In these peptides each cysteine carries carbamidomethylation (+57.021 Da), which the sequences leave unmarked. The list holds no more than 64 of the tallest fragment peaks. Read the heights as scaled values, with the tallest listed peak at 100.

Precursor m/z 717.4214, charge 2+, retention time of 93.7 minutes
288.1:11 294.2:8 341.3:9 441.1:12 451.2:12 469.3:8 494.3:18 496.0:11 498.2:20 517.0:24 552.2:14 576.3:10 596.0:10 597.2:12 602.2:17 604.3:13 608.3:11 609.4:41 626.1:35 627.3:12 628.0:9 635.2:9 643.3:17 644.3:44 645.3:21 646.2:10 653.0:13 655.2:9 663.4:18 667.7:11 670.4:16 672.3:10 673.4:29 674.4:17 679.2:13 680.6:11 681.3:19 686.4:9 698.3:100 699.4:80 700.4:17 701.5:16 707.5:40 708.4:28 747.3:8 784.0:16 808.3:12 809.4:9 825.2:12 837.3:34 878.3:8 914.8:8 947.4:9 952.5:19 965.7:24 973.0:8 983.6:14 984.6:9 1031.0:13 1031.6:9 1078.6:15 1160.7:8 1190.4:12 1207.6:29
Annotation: [(294.2, "y2"), (494.3, "y4"), (609.4, "y5"), (837.3, "y7"), (965.7, "y8"), (1078.6, "y9"), (1207.6, "y10"), (604.3, "y10++"), (469.3, "b4"), (597.2, "b5"), (451.2, "b4-H2O")]
Interpretation: LLELQEVDSLLR[Label:13C(6)] (prob. 0.99)
Intensity explained: 19%
Bonds covered: 7 of 11
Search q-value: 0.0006
Protein: Integrin beta-4 (Itgb4, A2A863)
Protein positions: 1063-1074
Taxon: Mus musculus
Observed mass: 1432.828 Da

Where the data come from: The sample was sourced from Mus musculus. Experimental condition: strain: TtT/GF; material: cultured cells; silac mix: vehicle (light) and SB431542 TGFβ receptor I inhibitor (heavy); fraction: fraction 2. Protease used: trypsin. Instrument of acquisition: LTQ Orbitrap. MS2 resolution: low (0.5 m/z tolerance).